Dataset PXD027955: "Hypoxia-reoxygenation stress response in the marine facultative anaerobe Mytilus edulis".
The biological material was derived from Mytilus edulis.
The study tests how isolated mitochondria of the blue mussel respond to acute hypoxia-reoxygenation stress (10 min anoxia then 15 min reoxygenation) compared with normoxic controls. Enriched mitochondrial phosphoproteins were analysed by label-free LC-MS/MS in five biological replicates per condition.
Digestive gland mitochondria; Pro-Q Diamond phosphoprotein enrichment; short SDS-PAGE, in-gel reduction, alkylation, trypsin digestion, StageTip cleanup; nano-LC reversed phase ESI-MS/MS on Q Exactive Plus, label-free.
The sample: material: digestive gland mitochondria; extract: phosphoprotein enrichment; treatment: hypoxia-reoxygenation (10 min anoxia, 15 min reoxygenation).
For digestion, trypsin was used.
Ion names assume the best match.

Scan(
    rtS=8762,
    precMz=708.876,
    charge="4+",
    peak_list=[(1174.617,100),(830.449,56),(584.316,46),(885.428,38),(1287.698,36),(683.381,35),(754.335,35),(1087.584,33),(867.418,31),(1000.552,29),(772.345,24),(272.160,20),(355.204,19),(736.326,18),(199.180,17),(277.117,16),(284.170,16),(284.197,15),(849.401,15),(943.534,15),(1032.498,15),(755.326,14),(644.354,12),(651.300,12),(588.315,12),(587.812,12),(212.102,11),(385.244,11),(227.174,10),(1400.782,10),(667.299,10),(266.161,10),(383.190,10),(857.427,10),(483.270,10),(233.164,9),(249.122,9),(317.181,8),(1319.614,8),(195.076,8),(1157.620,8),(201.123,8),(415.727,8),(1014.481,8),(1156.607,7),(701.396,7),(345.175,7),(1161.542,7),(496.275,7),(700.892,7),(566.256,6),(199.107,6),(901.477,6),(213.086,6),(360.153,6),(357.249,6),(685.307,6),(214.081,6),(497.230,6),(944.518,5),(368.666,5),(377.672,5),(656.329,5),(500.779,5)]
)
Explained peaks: 199.11 (b2), 199.18 (int(LL-CO)), 201.12 (int(SL)), 212.10 (int(PN)), 227.17 (int(LL)), 249.12 (int(FE-CO)), 266.16 (y2-H2O), 272.16 (int(TGL)), 277.12 (int(FE)), 284.17 (y2), 284.20 (int(GLL)), 345.18 (int(ISSG)), 355.20 (y3), 385.24 (int(TGLL)), 415.73 (y7^2+), 483.27 (y4), 497.23 (b5), 500.78 (y9^2+), 566.26 (b6-H2O), 584.32 (y5), 587.81 (y11^2+), 588.32 (y11^2+ iso1), 644.35 (y12^2+), 667.30 (b7-H2O), 683.38 (y6), 685.31 (b7), 700.89 (y13^2+), 701.40 (y13^2+ iso1), 754.34 (b8-H2O), 772.35 (b8), 830.45 (y7), 857.43 (a9), 867.42 (b9-H2O), 885.43 (b9), 943.53 (y8), 1000.55 (y9), 1014.48 (b10-H2O), 1032.50 (b10), 1087.58 (y10), 1156.61 (y11-H2O), 1157.62 (y11-H2O iso1), 1161.54 (b11), 1174.62 (y11), 1287.70 (y12), 1319.61 (b13), 1400.78 (y13)
Peptide: TPNPSSTSLFETGLLISSGLFVTQAHK
ID confidence: high, 98%
Molecular formula: C127H202N32O41; Theoretical neutral mass: 2831.4705 Da; Intensity explained: 84%; Backbone bonds with an ion: 20 of 26; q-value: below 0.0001; Residues the ladder does not order: T1-P2, N3-S5, S6-T7, T12-G13, H26-K27